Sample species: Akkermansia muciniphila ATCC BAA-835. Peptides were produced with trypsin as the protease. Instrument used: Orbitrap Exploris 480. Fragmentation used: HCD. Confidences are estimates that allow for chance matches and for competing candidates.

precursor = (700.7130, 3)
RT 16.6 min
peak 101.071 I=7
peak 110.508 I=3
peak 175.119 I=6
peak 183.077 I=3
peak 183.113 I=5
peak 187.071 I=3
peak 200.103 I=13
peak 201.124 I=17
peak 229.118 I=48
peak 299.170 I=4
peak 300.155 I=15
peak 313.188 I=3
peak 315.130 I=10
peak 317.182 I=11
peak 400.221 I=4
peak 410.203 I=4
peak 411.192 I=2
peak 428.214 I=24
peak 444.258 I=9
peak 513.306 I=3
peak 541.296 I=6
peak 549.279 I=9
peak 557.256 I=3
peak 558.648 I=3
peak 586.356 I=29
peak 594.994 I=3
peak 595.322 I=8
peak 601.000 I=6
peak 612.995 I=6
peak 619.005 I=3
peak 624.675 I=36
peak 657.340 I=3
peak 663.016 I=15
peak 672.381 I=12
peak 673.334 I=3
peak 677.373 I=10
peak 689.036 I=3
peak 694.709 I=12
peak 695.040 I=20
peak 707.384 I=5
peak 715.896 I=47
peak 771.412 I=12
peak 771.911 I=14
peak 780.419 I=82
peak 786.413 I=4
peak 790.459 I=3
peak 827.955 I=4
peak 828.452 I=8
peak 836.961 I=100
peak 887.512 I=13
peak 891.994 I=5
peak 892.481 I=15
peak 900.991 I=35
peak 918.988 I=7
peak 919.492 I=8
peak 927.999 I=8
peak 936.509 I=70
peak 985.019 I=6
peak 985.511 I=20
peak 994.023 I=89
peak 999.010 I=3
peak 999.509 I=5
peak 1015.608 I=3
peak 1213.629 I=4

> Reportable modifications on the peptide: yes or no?
No, none.

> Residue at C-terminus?
Arginine, R.

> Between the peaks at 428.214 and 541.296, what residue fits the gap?
The gap amounts to 113.082; the matching residue is leucine or isoleucine (L/I) at residue mass 113.084.

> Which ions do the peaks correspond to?
Imm-Q (101.071), y1 (175.119), internal DA (187.071), internal AQ (200.103), a2 (201.124), b2 (229.118), b3 (300.155), internal AQL (313.188), internal DAQ (315.130), a4 (400.221), b4-H2O (410.203), b4-NH3 (411.192), b4 (428.214), y7++ (444.258), a5 (513.306), b5 (541.296), y4 (549.279), y9++ (586.356), y15+++ (601.000), y16+++ (624.675), y17+++ (663.016), y11++ (672.381), y5 (677.373), parent-H2O+++ (694.709), parent-NH3+++ (695.040), y12-NH3++ (707.384), y12++ (715.896), y13-H2O++ (771.412), y13-NH3++ (771.911), y13++ (780.419), y6 (790.459), y14-H2O++ (827.955), y14-NH3++ (828.452), y14++ (836.961), y7 (887.512), y15-NH3++ (892.481), y15++ (900.991), y16-NH3++ (927.999), y16++ (936.509), y17-H2O++ (985.019), y17-NH3++ (985.511), y17++ (994.023), y8 (1015.608), b11 (1213.629)

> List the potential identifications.
IDAQLESGDRKPIKTWSR
Confidence: almost certain, 99%